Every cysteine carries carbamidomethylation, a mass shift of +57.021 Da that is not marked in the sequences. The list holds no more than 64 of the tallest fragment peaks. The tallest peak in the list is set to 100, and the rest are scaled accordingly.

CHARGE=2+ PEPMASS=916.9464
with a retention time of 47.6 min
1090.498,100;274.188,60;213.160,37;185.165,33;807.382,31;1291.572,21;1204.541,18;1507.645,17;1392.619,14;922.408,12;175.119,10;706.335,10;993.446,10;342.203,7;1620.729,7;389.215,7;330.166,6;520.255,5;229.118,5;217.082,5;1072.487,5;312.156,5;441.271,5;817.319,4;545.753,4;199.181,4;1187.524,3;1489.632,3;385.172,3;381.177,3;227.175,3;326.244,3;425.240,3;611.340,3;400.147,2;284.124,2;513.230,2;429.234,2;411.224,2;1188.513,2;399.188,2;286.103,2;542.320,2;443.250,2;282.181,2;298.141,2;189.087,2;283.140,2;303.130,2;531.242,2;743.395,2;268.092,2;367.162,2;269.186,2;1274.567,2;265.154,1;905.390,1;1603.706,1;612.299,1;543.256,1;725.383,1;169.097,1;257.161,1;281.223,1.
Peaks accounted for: 169.097 internal-PA, 175.119 y1, 185.165 a2, 189.087 internal-TS, 199.181 internal-LL-CO, 213.160 b2, 217.082 internal-DT, 227.175 internal-LL, 229.118 internal-LD, 257.161 y2-NH3, 274.188 y2, 283.140 internal-NPA, 284.124 internal-PAD, 303.130 internal-TSN, 312.156 internal-LDT-H2O, 326.244 b3, 330.166 internal-LDT, 342.203 internal-LLD, 385.172 internal-PADT, 389.215 y3, 441.271 b4, 443.250 internal-LLDT, 520.255 y4, 542.320 b5, 545.753 y9++, 611.340 b6-H2O, 706.335 y5, 725.383 b7-H2O, 743.395 b7, 807.382 y6, 905.390 y7-NH3, 922.408 y7, 993.446 y8, 1072.487 y9-H2O, 1090.498 y9, 1187.524 y10-NH3, 1204.541 y10, 1291.572 y11, 1392.619 y12, 1489.632 y13-H2O, 1507.645 y13, 1603.706 y14-NH3, 1620.729 y14
Putative peptide: VLLDTSNPADTWMDVR
Est. probability: 99%
Modifications: none | Error: +0.4 ppm | Intensity explained: 92% | Bond coverage: 14 of 15 | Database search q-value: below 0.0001

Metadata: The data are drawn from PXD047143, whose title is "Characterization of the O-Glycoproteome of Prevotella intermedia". The specimen is from Prevotella intermedia ATCC 25611 = DSM 20706. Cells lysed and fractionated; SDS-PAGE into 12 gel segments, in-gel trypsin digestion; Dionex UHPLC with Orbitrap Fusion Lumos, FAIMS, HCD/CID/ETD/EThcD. Sample conditions: strain: ATCC 25611. Cleaved with trypsin. Acquisition was done on Orbitrap Fusion Lumos.